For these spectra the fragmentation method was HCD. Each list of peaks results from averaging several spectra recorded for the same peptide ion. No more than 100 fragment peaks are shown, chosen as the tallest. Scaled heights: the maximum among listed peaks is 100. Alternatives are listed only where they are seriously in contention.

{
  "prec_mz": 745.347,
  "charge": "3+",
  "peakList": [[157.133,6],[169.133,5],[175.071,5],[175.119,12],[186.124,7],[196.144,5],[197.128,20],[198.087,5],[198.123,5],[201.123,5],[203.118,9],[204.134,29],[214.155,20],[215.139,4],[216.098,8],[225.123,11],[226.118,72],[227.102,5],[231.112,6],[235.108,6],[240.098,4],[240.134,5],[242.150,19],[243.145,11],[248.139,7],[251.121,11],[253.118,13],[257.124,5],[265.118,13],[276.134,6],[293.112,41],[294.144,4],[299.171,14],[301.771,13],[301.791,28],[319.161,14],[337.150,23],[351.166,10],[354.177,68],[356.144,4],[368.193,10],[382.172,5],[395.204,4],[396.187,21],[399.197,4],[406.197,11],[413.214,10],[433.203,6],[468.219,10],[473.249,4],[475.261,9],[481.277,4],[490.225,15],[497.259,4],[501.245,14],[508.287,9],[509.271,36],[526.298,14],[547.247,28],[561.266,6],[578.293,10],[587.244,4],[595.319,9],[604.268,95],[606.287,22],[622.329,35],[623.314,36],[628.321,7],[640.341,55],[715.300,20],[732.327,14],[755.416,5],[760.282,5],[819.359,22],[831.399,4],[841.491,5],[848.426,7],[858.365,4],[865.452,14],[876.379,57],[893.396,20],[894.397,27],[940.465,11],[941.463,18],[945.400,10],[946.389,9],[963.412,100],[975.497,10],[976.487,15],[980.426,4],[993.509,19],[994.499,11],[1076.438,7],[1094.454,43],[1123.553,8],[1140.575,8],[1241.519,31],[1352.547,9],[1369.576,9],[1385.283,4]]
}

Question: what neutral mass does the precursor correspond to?
2233.019 Da, which is the difference m/z − 1.00728 multiplied by 3.

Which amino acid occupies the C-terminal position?
K, lysine.

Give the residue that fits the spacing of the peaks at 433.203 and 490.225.
Taking the difference yields 57.022, in agreement with glycine (G), residue mass 57.021.

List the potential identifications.
QLGNLNPQQFMSGSQGGGNDGK, near certain, 99%

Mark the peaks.
963.412 is y11, 604.268 is y7, 226.118 is internal PQ, 354.177 is internal PQQ, 876.379 is y10, 640.341 is b6, 1094.454 is y12, 623.314 is b6-NH3, 509.271 is b5-NH3, 622.329 is b6-H2O, 1241.519 is y13, 204.134 is y2, 547.247 is y6, 819.359 is y9, 396.187 is b4-NH3, 715.300 is y8-NH3, 214.155 is a2, 993.509 is b9, 242.150 is b2, 490.225 is y5, 976.487 is b9-NH3, 319.161 is y3, 732.327 is y8, 299.171 is b3, 526.298 is b5, 501.245 is internal PQQF, 865.452 is b8, 265.118 is y6-H2O²⁺, 225.123 is b2-NH3, 994.499 is b9 M+1, 945.400 is y11-H2O, 975.497 is b9-H2O, 413.214 is b4, 468.219 is internal NPQQ, 1352.547 is y14-NH3, 508.287 is b5-H2O, 1369.576 is y14, 946.389 is y11-NH3, 1140.575 is b10, 216.098 is internal SQ, 1123.553 is b10-NH3, 1076.438 is y12-H2O, 848.426 is b8-NH3, 248.139 is internal QF-CO, 186.124 is y2-H2O, 433.203 is y4, 276.134 is internal QF, 198.087 is internal SQ-H2O, 198.123 is internal PQ-CO, 257.124 is internal QQ, 399.197 is internal GNLN, 587.244 is y7-NH3, 395.204 is b4-H2O, 858.365 is y10-H2O